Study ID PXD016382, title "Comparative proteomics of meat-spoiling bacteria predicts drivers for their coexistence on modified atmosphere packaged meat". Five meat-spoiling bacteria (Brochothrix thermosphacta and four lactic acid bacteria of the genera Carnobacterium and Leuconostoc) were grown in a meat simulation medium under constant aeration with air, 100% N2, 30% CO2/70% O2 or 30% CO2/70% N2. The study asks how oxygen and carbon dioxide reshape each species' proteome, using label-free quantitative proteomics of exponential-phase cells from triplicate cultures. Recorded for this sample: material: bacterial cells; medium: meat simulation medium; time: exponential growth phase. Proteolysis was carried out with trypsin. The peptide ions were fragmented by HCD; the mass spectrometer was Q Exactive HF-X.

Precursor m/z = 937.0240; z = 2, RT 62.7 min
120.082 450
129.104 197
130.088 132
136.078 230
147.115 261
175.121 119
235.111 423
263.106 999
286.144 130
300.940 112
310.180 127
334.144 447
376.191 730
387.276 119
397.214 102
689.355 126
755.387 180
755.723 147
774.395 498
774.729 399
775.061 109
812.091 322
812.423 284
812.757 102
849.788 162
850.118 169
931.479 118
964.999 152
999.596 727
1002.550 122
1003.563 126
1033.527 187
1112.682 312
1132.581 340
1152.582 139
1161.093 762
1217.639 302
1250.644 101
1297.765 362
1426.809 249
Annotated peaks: 175.121: y1, 387.276: y3, 999.596: y9, 1112.682: y10, 1297.765: y12, 1426.809: y13, 334.144: b3, 286.144: internal-GEV, 376.191: internal-DFI, 120.082: imm F
Proposed peptide: ADFIEGQIGEVEVVLVR (confidence 90%)
Modifications: none
Calculated monoisotopic mass: 1871.9993 Da
Error: +18.2 ppm
Intensity explained: 33%
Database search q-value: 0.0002
Source protein: 5'-methylthioadenosine/S-adenosylhomocysteine nucleosidase (mtnN, A0AAW9JX30)
Protein positions: 31-47
Residues the ladder does not order: A1-F3, G6-Q7, G9-V14, L15-V16